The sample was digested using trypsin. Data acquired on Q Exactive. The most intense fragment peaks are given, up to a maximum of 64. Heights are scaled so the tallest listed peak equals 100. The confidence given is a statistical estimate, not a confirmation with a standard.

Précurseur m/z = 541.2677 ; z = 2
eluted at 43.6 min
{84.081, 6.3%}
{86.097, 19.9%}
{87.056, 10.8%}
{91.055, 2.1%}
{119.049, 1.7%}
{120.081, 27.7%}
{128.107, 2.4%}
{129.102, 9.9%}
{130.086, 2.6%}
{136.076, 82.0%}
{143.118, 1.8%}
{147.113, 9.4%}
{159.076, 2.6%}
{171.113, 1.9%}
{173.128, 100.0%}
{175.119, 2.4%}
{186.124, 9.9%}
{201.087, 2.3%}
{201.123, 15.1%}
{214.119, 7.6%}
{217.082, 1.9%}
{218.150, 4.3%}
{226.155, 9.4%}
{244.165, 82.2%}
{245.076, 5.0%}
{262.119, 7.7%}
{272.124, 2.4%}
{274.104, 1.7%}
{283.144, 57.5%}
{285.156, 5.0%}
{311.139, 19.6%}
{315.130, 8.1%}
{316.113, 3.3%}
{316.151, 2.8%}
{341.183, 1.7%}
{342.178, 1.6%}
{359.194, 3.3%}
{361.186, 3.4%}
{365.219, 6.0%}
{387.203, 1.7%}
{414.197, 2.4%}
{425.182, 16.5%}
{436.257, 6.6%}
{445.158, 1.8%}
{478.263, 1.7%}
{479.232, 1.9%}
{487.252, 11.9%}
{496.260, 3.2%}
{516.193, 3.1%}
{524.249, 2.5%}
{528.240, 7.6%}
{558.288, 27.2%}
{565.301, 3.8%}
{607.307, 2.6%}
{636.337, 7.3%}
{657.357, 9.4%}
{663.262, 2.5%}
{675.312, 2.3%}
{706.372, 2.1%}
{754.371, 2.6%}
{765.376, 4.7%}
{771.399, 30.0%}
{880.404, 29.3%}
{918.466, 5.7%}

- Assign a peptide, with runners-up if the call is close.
  * YFNVAGADPK (confidence 99%)

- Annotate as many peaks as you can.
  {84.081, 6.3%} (imm(K-NH3))
{86.097, 19.9%} (n/a)
{87.056, 10.8%} (imm(N))
{91.055, 2.1%} (n/a)
{119.049, 1.7%} (n/a)
{120.081, 27.7%} (imm(F))
{128.107, 2.4%} (n/a)
{129.102, 9.9%} (y1-H2O)
{130.086, 2.6%} (y1-NH3)
{136.076, 82.0%} (imm(Y))
{143.118, 1.8%} (VA-CO internal)
{147.113, 9.4%} (y1)
{159.076, 2.6%} (n/a)
{171.113, 1.9%} (VA internal)
{173.128, 100.0%} (n/a)
{175.119, 2.4%} (n/a)
{186.124, 9.9%} (NV-CO internal)
{201.087, 2.3%} (n/a)
{201.123, 15.1%} (n/a)
{214.119, 7.6%} (NV internal)
{217.082, 1.9%} (n/a)
{218.150, 4.3%} (n/a)
{226.155, 9.4%} (y2-H2O)
{244.165, 82.2%} (y2)
{245.076, 5.0%} (n/a)
{262.119, 7.7%} (FN internal)
{272.124, 2.4%} (n/a)
{274.104, 1.7%} (n/a)
{283.144, 57.5%} (a2)
{285.156, 5.0%} (NVA internal)
{311.139, 19.6%} (b2)
{315.130, 8.1%} (AGAD internal)
{316.113, 3.3%} (n/a)
{316.151, 2.8%} (n/a)
{341.183, 1.7%} (y3-H2O)
{342.178, 1.6%} (NVAG internal)
{359.194, 3.3%} (y3)
{361.186, 3.4%} (FNV internal)
{365.219, 6.0%} (n/a)
{387.203, 1.7%} (n/a)
{414.197, 2.4%} (n/a)
{425.182, 16.5%} (b3)
{436.257, 6.6%} (n/a)
{445.158, 1.8%} (n/a)
{478.263, 1.7%} (n/a)
{479.232, 1.9%} (n/a)
{487.252, 11.9%} (y5)
{496.260, 3.2%} (n/a)
{516.193, 3.1%} (n/a)
{524.249, 2.5%} (b4)
{528.240, 7.6%} (n/a)
{558.288, 27.2%} (y6)
{565.301, 3.8%} (n/a)
{607.307, 2.6%} (n/a)
{636.337, 7.3%} (n/a)
{657.357, 9.4%} (y7)
{663.262, 2.5%} (n/a)
{675.312, 2.3%} (n/a)
{706.372, 2.1%} (n/a)
{754.371, 2.6%} (y8-NH3)
{765.376, 4.7%} (n/a)
{771.399, 30.0%} (y8)
{880.404, 29.3%} (n/a)
{918.466, 5.7%} (y9)
Probable second peptide in the scan: SIDEAEAFAK, charge 2, m/z 540.76; its peaks: b2 201.123, y2 218.150, b3 316.151, y3 365.219, y4 436.257, y5 565.301, y6 636.337, y7 765.376, y8 880.404